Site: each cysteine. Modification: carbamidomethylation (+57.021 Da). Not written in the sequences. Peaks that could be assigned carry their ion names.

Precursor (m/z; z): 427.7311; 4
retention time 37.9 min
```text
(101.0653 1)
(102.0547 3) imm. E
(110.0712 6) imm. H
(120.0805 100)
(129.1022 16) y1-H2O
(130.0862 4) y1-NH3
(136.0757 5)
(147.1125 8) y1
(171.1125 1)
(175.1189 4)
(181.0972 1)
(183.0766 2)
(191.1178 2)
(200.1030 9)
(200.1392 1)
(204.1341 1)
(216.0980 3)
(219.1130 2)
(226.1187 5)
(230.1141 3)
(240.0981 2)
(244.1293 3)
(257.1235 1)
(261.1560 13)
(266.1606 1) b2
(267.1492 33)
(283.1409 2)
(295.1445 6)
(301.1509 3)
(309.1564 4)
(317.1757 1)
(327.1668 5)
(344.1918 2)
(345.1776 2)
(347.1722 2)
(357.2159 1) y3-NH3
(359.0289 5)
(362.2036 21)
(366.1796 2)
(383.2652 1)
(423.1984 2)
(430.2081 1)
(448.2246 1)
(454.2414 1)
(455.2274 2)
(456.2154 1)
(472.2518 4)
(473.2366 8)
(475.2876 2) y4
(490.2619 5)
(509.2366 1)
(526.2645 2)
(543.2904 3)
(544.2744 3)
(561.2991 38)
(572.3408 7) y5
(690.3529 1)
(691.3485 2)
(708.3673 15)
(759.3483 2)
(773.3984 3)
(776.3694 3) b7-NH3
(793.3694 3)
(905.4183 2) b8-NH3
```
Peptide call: HKVEQGNELTPTQVK - 0.90
Mods: none
Chemical formula: C73H122N22O25
Calculated monoisotopic mass: 1706.8951 Da
Order taken from the database: H1-K2, V3-T10, T12-V14

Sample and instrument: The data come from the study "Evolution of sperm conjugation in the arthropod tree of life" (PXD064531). Recorded for this sample: organism: Cuerna striata; material: spermatostyles (pooled from several males); extract: SDS-PAGE gel slice, in-gel tryptic digest; fraction: gel slice 4. Digestion enzyme: trypsin. Run on Orbitrap Fusion Lumos.